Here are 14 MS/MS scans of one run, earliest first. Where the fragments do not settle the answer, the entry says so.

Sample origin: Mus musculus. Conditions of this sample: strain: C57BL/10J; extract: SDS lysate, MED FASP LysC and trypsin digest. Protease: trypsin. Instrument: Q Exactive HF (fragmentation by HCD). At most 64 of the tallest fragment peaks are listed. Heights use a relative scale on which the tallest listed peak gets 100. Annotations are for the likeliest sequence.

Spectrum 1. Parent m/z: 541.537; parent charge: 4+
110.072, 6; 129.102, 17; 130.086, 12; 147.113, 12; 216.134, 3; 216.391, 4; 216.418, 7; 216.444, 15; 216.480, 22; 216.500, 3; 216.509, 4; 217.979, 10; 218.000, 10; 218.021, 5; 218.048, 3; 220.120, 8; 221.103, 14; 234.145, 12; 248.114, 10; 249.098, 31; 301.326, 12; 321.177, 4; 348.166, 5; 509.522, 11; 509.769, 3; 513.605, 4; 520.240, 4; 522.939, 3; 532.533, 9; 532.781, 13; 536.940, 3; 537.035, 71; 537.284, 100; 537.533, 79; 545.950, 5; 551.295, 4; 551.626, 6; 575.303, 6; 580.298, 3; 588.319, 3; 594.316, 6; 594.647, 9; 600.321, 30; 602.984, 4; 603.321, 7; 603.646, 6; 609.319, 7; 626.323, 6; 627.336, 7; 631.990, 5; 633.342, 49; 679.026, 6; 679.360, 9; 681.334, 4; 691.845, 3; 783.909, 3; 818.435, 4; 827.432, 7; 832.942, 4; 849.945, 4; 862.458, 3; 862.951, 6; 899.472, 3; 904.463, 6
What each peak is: 147.113 y1 +K; 234.145 y2 +S; 321.177 y3 +S; 580.298 y6 +SAT; 681.334 y7 +T; 691.845 y14++; 513.605 y15+++ +R; 551.295 y16+++ +L; 600.321 y17+++ +F; 633.342 y18+++ +V; 679.026 y19+++ +H; 509.522 y19++++; 129.102 y1-H2O; 130.086 y1-NH3; 216.134 y2-H2O; 248.114 b2-H2O; 249.098 b2-NH3; 348.166 b3-NH3; 783.909 b14-NH3++; 827.432 b15-NH3++; 862.458 b16-H2O++; 862.951 b16-NH3++; 537.035 p-H2O++++; 537.284 p-NH3++++; 110.072 imm(H); 509.769 y19++++ isotope; 537.533 p-NH3++++ isotope; 551.626 y16+++ isotope; 679.360 y19+++ isotope
Plausible peptides:
  QHVFLRTTGRQSATSATSSK, secure, 99%

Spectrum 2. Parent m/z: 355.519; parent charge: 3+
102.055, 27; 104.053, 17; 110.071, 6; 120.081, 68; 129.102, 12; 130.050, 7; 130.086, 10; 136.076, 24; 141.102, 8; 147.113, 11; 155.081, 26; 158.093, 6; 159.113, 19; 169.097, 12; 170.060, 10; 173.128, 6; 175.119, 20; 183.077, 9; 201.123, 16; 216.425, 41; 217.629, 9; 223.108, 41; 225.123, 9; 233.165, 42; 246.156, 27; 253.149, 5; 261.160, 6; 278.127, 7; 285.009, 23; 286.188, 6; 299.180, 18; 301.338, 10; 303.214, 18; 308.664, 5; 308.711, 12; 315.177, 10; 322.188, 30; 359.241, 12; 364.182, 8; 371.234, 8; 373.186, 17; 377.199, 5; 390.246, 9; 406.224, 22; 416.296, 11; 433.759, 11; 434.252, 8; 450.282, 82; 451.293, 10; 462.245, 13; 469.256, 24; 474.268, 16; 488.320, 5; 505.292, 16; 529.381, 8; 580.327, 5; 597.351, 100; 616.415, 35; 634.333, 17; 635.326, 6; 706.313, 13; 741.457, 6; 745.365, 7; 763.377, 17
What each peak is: 175.119 y1 +R; 246.156 y2 +A; 359.241 y3 +I; 474.268 y4 +D; 315.177 b3 +GRT; 158.093 b3++; 462.245 b4 +F; 706.313 b6 +ED; 434.252 a4; 102.055 imm(E); 120.081 imm(F)
Plausible peptides:
  GRTFEDIAR, probable, 90%

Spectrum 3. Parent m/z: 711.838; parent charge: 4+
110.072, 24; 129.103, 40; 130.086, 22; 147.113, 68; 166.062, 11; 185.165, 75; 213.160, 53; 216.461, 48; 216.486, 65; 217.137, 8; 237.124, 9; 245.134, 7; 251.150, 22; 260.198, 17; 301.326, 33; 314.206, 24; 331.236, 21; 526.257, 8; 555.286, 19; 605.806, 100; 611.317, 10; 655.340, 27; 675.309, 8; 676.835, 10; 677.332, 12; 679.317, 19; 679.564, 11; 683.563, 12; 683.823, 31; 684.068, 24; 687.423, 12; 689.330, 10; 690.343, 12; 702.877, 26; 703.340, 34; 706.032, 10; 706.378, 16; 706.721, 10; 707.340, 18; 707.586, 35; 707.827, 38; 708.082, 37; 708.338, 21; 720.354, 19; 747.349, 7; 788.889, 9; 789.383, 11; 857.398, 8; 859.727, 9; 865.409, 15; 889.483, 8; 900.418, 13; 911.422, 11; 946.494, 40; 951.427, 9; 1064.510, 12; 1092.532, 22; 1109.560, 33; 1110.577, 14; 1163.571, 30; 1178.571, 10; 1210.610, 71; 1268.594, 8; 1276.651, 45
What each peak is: 147.113 y1 +K; 611.317 y12++; 676.835 y13++ +M; 720.354 y14++ +S; 788.889 y15++ +H; 526.257 y15+++; 911.422 y17++ +MN; 865.409 y23+++; 251.150 b2 +IH; 1268.594 b10; 703.340 b11++ +H; 857.398 b23+++; 129.103 y1-H2O; 130.086 y1-NH3; 237.124 y4-NH3++; 707.340 p-H2O++++; 707.586 p-NH3++++; 110.072 imm(H); 677.332 y13++ isotope
Plausible peptides:
  IHDLREQMMNHSMSSGSGSLRTNQK, probable, 90%
Likely co-fragmented peptide: LVTYGSDRAEALK (2+), giving 213.160 b2; 260.198 y2; 314.206 b3; 331.236 y3; 687.423 y6; 889.483 y8; 946.494 y9; 1092.532 b10; 1109.560 y10; 1163.571 b11; 1210.610 y11; 1276.651 b12

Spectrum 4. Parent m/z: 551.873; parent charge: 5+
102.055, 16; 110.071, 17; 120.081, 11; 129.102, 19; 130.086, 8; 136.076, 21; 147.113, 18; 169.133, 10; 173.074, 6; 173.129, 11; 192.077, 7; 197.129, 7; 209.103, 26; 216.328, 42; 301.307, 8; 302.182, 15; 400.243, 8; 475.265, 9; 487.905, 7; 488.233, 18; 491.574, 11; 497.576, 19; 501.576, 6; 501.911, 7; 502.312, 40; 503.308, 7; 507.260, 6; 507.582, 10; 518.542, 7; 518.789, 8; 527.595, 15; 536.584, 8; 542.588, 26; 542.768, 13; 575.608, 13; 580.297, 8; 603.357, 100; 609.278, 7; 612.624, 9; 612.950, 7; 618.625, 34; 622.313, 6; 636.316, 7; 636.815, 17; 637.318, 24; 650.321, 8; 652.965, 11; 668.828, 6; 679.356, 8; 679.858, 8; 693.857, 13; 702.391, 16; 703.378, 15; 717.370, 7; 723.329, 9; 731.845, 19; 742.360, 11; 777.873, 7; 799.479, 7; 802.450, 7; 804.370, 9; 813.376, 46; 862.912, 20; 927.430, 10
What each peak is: 147.113 y1 +K; 502.312 y5; 603.357 y6 +T; 302.182 y6++; 799.479 y8 +PV; 400.243 y8++; 209.103 b2 +AH; 731.845 b13++; 488.233 b13+++; 813.376 b14++ +Y; 542.588 b14+++; 862.912 b15++ +V; 575.608 b15+++; 927.430 b16++ +E; 618.625 b16+++; 652.965 b17+++ +C; 129.102 y1-H2O; 130.086 y1-NH3; 507.260 y10-H2O++; 777.873 y14-NH3++; 723.329 b13-NH3++; 804.370 b14-H2O++; 169.133 internal VP-CO; 197.129 internal VP; 102.055 imm(E); 110.071 imm(H); 136.076 imm(Y)
Plausible peptides:
  AHTVPAHQDRAYDYVECPVTGARAK, probable, 90%

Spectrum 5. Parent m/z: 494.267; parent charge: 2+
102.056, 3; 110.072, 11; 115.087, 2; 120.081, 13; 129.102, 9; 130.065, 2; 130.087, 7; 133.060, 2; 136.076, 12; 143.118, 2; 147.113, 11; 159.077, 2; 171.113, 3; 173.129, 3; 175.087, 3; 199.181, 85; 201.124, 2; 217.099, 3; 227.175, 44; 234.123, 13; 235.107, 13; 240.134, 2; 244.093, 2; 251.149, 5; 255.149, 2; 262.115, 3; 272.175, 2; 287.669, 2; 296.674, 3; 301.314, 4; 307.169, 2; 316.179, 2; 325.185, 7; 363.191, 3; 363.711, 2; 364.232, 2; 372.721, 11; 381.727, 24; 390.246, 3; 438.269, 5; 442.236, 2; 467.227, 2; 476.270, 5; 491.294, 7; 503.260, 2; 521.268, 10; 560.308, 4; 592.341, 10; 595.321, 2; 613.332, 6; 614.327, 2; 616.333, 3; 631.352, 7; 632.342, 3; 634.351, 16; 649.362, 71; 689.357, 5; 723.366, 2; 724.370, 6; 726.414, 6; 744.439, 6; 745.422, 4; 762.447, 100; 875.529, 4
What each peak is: 147.113 y1 +K; 363.191 y3 +TD; 476.270 y4 +L; 613.332 y5 +H; 307.169 y5++; 726.414 y6 +L; 363.711 y6++; 129.102 y1-H2O; 130.087 y1-NH3; 595.321 y5-H2O; 234.123 a2; 110.072 imm(H); 120.081 imm(F)
Plausible peptides:
  NFLHLTDK, probable, 90%

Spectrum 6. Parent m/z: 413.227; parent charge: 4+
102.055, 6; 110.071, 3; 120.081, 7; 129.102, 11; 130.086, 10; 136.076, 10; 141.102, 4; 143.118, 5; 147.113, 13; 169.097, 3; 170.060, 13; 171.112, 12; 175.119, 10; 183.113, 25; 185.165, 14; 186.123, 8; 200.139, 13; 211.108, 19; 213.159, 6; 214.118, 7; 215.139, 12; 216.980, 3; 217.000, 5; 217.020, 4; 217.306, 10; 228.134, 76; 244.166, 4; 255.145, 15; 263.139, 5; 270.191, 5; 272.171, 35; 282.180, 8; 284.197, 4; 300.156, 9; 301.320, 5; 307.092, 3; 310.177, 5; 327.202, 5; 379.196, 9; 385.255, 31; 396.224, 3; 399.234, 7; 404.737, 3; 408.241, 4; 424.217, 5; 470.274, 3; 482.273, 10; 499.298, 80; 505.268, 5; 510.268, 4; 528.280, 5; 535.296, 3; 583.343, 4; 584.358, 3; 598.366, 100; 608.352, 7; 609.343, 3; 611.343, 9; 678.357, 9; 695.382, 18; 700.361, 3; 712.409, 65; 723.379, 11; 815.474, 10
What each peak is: 147.113 y1 +K; 310.177 y2 +Y; 505.268 y8++; 270.191 b2 +RL; 399.234 b3 +E; 528.280 b4 +E; 129.102 y1-H2O; 130.086 y1-NH3; 510.268 b4-H2O; 102.055 imm(E); 136.076 imm(Y)
Plausible peptides:
  RLEELERTAELYK, probable, 90%
Likely co-fragmented peptide: LNVNLPR (2+), giving 175.119 y1; 228.134 b2; 272.171 y2; 327.202 b3; 385.255 y3; 499.298 y4; 598.366 y5; 712.409 y6

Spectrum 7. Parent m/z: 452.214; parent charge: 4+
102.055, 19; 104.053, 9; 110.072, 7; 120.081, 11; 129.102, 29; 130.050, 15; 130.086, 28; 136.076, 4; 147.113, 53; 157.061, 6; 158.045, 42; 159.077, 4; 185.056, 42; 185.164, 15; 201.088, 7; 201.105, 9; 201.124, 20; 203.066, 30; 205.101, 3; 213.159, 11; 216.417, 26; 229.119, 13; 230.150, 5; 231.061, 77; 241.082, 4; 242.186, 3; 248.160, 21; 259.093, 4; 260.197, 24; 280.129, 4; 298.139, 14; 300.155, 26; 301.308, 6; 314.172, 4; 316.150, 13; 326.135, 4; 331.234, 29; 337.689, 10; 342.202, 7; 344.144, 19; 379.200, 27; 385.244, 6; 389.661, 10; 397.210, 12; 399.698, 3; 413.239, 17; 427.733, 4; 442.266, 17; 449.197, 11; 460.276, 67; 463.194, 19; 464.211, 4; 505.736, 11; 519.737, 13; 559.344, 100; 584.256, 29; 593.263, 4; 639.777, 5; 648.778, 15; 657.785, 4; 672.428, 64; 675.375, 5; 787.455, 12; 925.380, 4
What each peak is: 147.113 y1 +K; 248.160 y2 +T; 379.200 y3 +M; 259.093 b2 +EE; 593.263 b9++; 657.785 b10++ +E; 129.102 y1-H2O; 130.086 y1-NH3; 230.150 y2-H2O; 241.082 b2-H2O; 389.661 b6-H2O++; 925.380 b7-H2O; 463.194 b7-H2O++; 519.737 b8-H2O++; 584.256 b9-H2O++; 648.778 b10-H2O++; 102.055 a1; 104.053 imm(M); 110.072 imm(H); 120.081 imm(F)
Plausible peptides:
  EEEHDRFLEEIMTK, probable, 90%

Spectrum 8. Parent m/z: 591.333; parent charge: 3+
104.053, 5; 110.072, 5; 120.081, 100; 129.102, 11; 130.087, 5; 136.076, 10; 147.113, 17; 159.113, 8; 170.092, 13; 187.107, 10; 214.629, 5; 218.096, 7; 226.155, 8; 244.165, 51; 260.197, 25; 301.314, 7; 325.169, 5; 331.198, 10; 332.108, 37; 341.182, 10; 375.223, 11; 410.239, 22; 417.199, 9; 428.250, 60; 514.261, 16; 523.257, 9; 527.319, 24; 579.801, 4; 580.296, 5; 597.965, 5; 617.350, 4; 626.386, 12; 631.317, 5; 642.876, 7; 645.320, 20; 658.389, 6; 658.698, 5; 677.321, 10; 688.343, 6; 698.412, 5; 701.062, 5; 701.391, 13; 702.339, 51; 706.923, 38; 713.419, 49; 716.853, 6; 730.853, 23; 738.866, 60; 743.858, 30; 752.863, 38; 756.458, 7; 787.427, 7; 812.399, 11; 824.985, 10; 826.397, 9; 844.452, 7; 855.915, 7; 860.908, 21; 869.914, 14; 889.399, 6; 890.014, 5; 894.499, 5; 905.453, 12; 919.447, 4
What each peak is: 147.113 y1 +K; 617.350 y5; 658.389 b6; 787.427 b7 +E; 844.452 b8 +G; 129.102 y1-H2O; 130.087 y1-NH3
Plausible peptides:
  TLRSSLEGPTILDIEK, probable, 90%

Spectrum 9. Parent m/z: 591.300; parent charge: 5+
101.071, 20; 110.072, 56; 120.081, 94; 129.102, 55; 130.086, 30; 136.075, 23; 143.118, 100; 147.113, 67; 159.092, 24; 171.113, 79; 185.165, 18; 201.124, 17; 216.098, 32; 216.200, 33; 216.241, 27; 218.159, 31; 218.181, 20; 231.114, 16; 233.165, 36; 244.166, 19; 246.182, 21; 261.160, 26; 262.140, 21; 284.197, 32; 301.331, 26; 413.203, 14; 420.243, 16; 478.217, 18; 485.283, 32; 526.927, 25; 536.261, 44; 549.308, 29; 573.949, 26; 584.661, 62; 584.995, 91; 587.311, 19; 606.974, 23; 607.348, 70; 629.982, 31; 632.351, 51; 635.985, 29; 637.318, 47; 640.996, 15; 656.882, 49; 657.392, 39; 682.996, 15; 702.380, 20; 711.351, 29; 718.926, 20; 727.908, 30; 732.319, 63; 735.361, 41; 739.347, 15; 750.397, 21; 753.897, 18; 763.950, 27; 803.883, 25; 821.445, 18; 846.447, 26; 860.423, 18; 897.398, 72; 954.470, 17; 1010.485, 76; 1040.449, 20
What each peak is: 147.113 y1 +K; 262.140 y2 +D; 637.318 y5 +DFL; 750.397 y6 +L; 821.445 y7 +A; 735.361 b11++; 803.883 b12++ +H; 536.261 b12+++; 860.423 b13++ +L; 573.949 b13+++; 606.974 b14+++ +V; 635.985 b15+++ +S; 711.351 b17+++ +PE; 129.102 y1-H2O; 130.086 y1-NH3; 413.203 internal VSPE; 101.071 imm(Q); 110.072 imm(H); 120.081 imm(F); 159.092 imm(W)
Plausible peptides:
  RWERFVHSENQHLVSPEALDFLDK, probable, 90%

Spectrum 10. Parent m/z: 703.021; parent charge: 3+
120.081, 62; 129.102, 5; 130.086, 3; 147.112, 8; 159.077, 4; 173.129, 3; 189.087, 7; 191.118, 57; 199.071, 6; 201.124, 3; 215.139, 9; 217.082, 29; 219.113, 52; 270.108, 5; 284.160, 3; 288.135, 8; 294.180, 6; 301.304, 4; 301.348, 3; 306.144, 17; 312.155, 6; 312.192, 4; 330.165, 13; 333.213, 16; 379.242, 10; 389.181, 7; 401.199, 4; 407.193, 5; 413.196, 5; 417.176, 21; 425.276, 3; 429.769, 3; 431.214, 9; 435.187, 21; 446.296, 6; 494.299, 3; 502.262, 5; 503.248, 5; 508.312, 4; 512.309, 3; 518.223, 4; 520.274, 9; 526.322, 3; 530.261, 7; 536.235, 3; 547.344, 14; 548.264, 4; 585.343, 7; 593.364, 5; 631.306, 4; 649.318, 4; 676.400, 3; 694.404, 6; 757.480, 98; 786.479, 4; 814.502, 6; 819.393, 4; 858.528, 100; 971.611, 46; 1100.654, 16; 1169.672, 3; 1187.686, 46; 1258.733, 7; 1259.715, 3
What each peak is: 147.112 y1 +K; 333.213 y3 +VS; 786.479 y8; 129.102 y1-H2O; 130.086 y1-NH3
Plausible peptides:
  AQDAGVYQCLASNPVGTVVSK, uncertain, 45%
  QEEFDIANNGSSQANKLIK as its M+1 isotope, outside chance, 5%
The fragments do not clearly separate these candidates.

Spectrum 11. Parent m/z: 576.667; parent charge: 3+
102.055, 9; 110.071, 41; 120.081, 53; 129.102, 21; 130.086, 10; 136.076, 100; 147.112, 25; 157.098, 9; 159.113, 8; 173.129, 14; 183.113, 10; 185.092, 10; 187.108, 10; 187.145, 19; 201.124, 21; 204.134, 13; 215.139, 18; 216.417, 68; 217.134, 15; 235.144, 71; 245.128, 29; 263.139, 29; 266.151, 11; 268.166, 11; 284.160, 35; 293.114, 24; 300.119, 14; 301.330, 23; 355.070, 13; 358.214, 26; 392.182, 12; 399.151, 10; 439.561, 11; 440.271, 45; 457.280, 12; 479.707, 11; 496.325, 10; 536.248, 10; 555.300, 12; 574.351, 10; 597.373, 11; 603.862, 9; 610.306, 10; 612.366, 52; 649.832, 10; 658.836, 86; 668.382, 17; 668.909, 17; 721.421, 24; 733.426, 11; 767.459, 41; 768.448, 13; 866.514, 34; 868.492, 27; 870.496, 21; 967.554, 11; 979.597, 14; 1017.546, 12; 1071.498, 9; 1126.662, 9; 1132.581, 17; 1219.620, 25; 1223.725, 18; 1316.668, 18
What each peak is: 147.112 y1 +K; 440.271 y3 +HR; 555.300 y4 +D; 668.382 y5 +L; 767.459 y6 +V; 866.514 y7 +V; 979.597 y8 +I; 1126.662 y9 +F; 1223.725 y10 +P; 612.366 y10++; 668.909 y11++ +L; 733.426 y12++ +E; 263.139 b2 +VY; 392.182 b3 +E; 129.102 y1-H2O; 130.086 y1-NH3; 603.862 y10-NH3++; 245.128 b2-H2O; 235.144 a2; 293.114 internal YE; 358.214 internal LPF; 457.280 internal PFIV; 102.055 imm(E); 110.071 imm(H); 120.081 imm(F); 136.076 imm(Y)
Plausible peptides:
  VYELPFIVVLDHRK, secure, 99%
Likely co-fragmented peptide: LSTLPSDFCGLTHLVK (3+), giving 201.124 b2; 496.325 y4; 597.373 y5; 1132.581 y10; 1219.620 y11; 1316.668 y12

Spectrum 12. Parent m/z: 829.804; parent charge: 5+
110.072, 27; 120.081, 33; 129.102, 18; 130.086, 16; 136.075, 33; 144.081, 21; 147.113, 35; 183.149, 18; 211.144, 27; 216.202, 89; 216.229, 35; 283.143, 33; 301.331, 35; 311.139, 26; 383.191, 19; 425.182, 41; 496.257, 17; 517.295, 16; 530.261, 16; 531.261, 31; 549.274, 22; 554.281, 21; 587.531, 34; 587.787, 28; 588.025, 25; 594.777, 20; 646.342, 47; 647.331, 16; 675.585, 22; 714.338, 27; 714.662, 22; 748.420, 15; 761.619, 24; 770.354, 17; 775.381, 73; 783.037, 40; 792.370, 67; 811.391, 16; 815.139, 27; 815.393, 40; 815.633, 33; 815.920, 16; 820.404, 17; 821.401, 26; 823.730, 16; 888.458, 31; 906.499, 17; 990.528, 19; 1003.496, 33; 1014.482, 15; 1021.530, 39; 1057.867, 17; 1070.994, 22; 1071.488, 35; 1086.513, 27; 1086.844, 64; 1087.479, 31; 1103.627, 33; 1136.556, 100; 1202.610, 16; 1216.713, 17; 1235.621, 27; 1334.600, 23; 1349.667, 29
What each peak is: 147.113 y1 +K; 517.295 y5; 646.342 y6 +E; 775.381 y7 +E; 888.458 y8 +L; 1003.496 y9 +D; 1334.600 y12 +DDT; 1070.994 b18++; 714.338 b18+++; 792.370 b20+++ +PH; 1349.667 b23++ +IPL; 1014.482 b26+++ +IDD; 1086.513 b28+++ +TD; 129.102 y1-H2O; 130.086 y1-NH3; 820.404 y15-H2O++; 554.281 internal PLIDD; 110.072 imm(H); 120.081 imm(F); 1071.488 b18++ isotope; 1086.844 b28+++ isotope
Plausible peptides:
  TSIHNFMAHPEFRIEDSQPHIPLIDDTDLEEDAALK, probable, 90%

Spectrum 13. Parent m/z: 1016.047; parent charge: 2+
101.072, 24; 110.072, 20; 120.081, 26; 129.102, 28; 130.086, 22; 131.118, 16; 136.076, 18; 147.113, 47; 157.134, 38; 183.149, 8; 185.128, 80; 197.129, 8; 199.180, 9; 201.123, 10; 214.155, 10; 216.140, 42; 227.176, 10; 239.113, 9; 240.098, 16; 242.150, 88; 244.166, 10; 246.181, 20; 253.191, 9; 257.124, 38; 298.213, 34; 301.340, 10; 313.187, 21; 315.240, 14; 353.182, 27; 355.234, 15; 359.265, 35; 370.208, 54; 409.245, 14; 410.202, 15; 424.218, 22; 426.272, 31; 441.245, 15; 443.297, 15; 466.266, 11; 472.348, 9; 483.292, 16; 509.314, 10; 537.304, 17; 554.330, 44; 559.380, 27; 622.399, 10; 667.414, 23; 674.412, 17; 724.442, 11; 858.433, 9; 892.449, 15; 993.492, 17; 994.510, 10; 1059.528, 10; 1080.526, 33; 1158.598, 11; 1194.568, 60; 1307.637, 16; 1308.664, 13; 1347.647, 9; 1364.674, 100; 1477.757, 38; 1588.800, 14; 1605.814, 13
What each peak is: 147.113 y1 +K; 246.181 y2 +V; 359.265 y3 +L; 472.348 y4 +I; 559.380 y5 +S; 674.412 y6 +D; 892.449 y8 +CD; 993.492 y9 +T; 1080.526 y10 +S; 1194.568 y11 +N; 1364.674 y13 +GL; 1477.757 y14 +L; 1605.814 y15 +Q; 185.128 b2 +AI; 298.213 b3 +L; 426.272 b4 +Q; 554.330 b5 +Q; 667.414 b6 +L; 724.442 b7 +G; 129.102 y1-H2O; 130.086 y1-NH3; 1347.647 y13-NH3; 1588.800 y15-NH3; 858.433 y16-H2O++; 409.245 b4-NH3; 537.304 b5-NH3; 157.134 a2; 199.180 internal IL-CO; 201.123 internal SI; 214.155 internal LQ-CO; 227.176 internal IL; 242.150 internal LQ; 257.124 internal QQ; 355.234 internal ILQ; 370.208 internal LQQ; 483.292 internal ILQQ; 101.072 imm(Q)
Plausible peptides:
  AILQQLGLNSTCDDSILVK, secure, 99%

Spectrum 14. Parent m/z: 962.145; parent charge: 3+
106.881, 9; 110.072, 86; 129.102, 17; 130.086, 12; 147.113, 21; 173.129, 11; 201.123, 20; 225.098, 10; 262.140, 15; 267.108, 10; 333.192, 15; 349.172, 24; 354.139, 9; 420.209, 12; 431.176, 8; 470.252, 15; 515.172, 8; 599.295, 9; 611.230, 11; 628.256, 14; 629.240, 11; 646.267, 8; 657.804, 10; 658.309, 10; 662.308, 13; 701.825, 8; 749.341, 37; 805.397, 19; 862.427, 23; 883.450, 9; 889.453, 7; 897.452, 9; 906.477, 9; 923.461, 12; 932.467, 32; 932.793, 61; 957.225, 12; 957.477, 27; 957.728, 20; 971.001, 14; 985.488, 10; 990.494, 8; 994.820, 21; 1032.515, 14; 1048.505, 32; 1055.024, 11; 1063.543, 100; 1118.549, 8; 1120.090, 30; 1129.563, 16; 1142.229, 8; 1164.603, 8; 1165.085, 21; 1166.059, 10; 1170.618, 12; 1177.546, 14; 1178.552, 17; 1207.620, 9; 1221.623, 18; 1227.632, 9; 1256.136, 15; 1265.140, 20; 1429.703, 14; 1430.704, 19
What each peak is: 147.113 y1 +K; 333.192 y2 +W; 470.252 y3 +H; 599.295 y4 +E; 906.477 y14++; 971.001 y15++ +E; 1063.543 y17++ +GQ; 1120.090 y18++ +I; 1170.618 y19++ +T; 1227.632 y20++ +N; 201.123 b2 +LS; 431.176 b4 +DD; 646.267 b6 +NT; 129.102 y1-H2O; 130.086 y1-NH3; 1055.024 y17-NH3++; 628.256 b6-H2O; 629.240 b6-NH3; 173.129 a2; 110.072 imm(H)
Plausible peptides:
  LSDDNTIGQEEIQQRLAQFVEHWK, probable, 90%
Likely co-fragmented peptide: DLVTRLMEVEQDQRITAEEAISHEWISGNAASDK (4+), giving 262.140 y2; 349.172 y3; 420.209 y4; 662.308 y7; 749.341 y8; 862.427 y9; 1048.505 y10; 1177.546 y11; 1429.703 b12